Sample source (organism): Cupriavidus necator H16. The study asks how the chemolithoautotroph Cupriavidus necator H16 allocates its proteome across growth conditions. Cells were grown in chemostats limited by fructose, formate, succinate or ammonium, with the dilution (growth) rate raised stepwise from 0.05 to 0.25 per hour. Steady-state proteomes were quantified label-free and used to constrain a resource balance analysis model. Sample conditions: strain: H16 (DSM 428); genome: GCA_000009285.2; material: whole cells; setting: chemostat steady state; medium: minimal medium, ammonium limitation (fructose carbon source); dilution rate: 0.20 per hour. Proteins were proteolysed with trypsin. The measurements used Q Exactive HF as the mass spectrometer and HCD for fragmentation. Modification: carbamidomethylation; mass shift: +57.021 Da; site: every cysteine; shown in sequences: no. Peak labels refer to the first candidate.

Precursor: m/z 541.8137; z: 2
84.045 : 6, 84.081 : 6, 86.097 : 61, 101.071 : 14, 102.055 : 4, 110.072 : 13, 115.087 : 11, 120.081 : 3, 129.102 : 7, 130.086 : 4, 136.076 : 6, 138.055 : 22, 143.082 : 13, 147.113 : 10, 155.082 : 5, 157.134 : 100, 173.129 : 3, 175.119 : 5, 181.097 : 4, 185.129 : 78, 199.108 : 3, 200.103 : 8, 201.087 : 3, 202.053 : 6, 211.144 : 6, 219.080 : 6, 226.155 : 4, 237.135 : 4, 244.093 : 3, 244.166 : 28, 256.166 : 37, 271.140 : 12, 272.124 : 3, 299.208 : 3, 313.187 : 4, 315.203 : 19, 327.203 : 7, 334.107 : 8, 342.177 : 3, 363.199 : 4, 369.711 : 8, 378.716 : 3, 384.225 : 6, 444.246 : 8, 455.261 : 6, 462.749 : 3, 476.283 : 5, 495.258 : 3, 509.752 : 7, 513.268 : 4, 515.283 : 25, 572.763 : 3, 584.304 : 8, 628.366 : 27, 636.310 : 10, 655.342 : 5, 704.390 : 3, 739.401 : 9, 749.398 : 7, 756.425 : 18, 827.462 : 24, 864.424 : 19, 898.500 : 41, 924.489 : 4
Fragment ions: 84.045 -> Imm-E-H2O, 84.081 -> Imm-K-NH3, 86.097 -> Imm-L/I, 101.071 -> Imm-Q, 102.055 -> Imm-E, 115.087 -> internal AA-CO, 129.102 -> y1-H2O, 130.086 -> y1-NH3, 143.082 -> internal AA, 147.113 -> y1, 157.134 -> a2, 185.129 -> b2, 200.103 -> internal AQ, 201.087 -> internal AE, 226.155 -> y2-H2O, 244.166 -> y2, 256.166 -> b3, 271.140 -> internal AAQ, 272.124 -> internal AEA, 299.208 -> a4, 313.187 -> internal AQI, 315.203 -> y3, 327.203 -> b4, 369.711 -> y7-H2O++, 378.716 -> y7++, 384.225 -> internal LAAQ, 444.246 -> y4, 455.261 -> b5, 515.283 -> y5, 628.366 -> y6, 739.401 -> y7-NH3, 756.425 -> y7, 827.462 -> y8, 898.500 -> y9
ID: ALAAQIAEAPK [0.99]
Mods: none; Elemental formula: C48H83N13O15; Error: -0.3 ppm; Backbone bonds with an ion: 9 of 10; Taxon: Cupriavidus necator